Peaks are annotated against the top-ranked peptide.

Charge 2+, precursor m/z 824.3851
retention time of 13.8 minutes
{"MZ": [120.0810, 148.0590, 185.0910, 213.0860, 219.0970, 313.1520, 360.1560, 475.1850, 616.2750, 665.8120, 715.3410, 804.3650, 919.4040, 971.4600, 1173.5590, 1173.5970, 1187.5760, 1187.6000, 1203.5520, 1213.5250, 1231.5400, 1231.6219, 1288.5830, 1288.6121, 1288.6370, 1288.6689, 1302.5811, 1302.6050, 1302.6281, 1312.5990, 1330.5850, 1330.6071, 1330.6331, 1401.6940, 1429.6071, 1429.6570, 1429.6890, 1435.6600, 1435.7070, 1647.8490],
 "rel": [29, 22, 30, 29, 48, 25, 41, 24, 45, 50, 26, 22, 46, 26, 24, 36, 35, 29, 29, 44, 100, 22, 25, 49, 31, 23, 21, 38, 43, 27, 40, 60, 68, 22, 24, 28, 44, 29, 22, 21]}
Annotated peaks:
- b11, 1231.5400
- b12, 1330.6071
- b12(2+), 665.8120
- y12, 1288.6121
- y2, 219.0970
- b8, 919.4040
- b11(2+), 616.2750
- b11-18, 1213.5250
- b3, 360.1560
- a12, 1302.6050
- y11, 1173.5970
- a2, 185.0910
- b2, 213.0860
- imm F, 120.0810
- y13, 1435.6600
- b13, 1429.6570
- b12-18, 1312.5990
- b13(2+), 715.3410
- int. PSQ, 313.1520
- b4, 475.1850
- y1, 148.0590
Top candidate: DPFDNSSRPSQVVAE (high)
Calculated monoisotopic mass: 1646.7536 Da | Explained intensity: 59% | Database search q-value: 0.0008 | From protein: Elongation factor 2 (EEF2, P13639) | Species: Homo sapiens | Observed mass: 1646.756 Da

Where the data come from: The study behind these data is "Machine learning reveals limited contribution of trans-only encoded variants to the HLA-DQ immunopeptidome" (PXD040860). The sample material stems from Homo sapiens. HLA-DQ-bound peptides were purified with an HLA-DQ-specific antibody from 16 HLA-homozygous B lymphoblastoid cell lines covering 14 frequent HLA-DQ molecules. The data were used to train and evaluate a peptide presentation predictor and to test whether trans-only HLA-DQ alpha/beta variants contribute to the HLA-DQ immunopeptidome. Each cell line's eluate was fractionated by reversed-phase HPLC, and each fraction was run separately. Conditions of this sample: run type: fraction series; strain: IHW09090; material: HLA-homozygous B lymphoblastoid cells; medium: RPMI with 15% fetal bovine serum and sodium pyruvate; extract: HLA-DQ-bound peptides (SPVL3 antibody affinity eluate); fraction: RP-HPLC fraction 18. No protease step here; the peptides were measured undigested. Analysis was carried out on TripleTOF 5600.